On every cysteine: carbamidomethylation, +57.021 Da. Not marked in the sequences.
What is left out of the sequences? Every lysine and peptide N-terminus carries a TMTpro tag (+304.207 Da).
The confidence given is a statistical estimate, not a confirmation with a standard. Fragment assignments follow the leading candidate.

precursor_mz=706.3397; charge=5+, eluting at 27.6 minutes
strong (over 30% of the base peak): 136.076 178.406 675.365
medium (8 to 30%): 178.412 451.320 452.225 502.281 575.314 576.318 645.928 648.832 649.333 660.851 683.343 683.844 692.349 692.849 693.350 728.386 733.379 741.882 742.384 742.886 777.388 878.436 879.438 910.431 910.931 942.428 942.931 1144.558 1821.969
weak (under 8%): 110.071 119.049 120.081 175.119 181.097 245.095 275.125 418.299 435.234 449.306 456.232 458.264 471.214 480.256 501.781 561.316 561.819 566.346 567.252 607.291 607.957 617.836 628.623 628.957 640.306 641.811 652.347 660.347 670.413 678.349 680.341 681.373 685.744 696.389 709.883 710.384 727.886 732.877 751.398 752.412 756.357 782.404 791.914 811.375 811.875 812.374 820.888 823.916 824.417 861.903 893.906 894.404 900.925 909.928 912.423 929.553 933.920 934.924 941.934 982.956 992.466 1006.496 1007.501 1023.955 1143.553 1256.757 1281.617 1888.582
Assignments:
y1+	175.119
y3+	452.225
y4+	567.252
y5+	680.341
y6+	777.388
y7+	878.436
y8+	1006.496
y9+	1143.553
y15++	941.934
b1+	418.299
b5++	458.264
b6++	501.781
b7++	575.314
b8++	648.832
b9++	692.349
b10++	741.882
y4-H2O++	275.125
y13-NH3++	811.375
y15-CH4SO++	909.928
b9-H2O++	683.343
b10-H2O++	732.877
Imm-H	110.071
Imm-F	120.081
Imm-Y	136.076
b8++ isotope	649.333
b9-H2O++ isotope	683.844
b9++ isotope	692.849
b9++ 2nd isotope	693.350
b10++ isotope	742.384
b10++ 2nd isotope	742.886
y13-NH3++ isotope	811.875
y13-NH3++ 2nd isotope	812.374
y8+ isotope	1007.501
y9+ isotope	1144.558
Ranked matches:
1. LRPEDSFM(+15.99)SVYPM(+15.99)QTEHHQTPLDYNR (0.99)
Modified residues: oxidation on M8 and oxidation on M13
Chemical formula: C147[13C]7H232N40[15N]2O49S2
Calculated monoisotopic mass: 3526.6570 Da
Error: +1.4 ppm
Backbone bonds with an ion: 16 of 25
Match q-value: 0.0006
Protein match: Cohesin subunit SA-2 (STAG2, Q8N3U4)
Organism: Homo sapiens
Order taken from the database: R2-D5, P12-H17, Y24-N25

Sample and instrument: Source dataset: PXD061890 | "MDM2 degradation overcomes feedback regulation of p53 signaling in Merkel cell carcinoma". Source species: Homo sapiens. The peptides come from proteins digested with trypsin. Note that the data were acquired on Orbitrap Fusion Lumos with HCD fragmentation.